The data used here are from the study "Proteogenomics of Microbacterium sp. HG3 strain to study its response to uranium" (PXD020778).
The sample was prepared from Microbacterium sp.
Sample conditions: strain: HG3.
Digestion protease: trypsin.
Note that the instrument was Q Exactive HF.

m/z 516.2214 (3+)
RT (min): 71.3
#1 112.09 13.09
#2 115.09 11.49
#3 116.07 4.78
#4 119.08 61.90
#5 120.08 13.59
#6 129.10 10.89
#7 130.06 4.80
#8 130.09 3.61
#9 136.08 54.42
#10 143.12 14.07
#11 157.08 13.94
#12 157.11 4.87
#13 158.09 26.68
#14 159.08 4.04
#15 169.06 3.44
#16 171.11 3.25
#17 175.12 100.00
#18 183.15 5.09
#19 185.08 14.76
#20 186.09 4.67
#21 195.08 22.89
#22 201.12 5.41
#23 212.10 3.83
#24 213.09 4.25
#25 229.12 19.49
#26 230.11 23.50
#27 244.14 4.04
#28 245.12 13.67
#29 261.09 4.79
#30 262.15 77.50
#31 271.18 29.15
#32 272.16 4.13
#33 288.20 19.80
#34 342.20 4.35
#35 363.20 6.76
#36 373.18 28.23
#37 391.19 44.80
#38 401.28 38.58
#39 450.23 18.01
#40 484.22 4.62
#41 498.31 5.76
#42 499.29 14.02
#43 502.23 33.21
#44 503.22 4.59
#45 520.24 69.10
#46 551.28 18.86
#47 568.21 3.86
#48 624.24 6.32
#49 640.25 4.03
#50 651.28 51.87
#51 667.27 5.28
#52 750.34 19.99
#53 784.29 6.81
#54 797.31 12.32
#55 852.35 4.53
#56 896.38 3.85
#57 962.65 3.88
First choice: AADEPEDAIDEESR
Chance of being right: 90%
Precursor error: -0.5 ppm
Observed mass: 1545.642 Da
Identified fragments:
m/z 175.12: y1
m/z 262.15: y2
m/z 520.24: y4
m/z 391.19: y3
m/z 502.23: y4-H2O
m/z 373.18: y3-H2O
m/z 158.09: y1-NH3
m/z 230.11: a3
m/z 229.12: internal ID
m/z 245.12: y2-NH3
m/z 112.09: immonium R-NH3
m/z 115.09: a2
m/z 201.12: internal ID-CO
m/z 157.11: y1-H2O
m/z 244.14: y2-H2O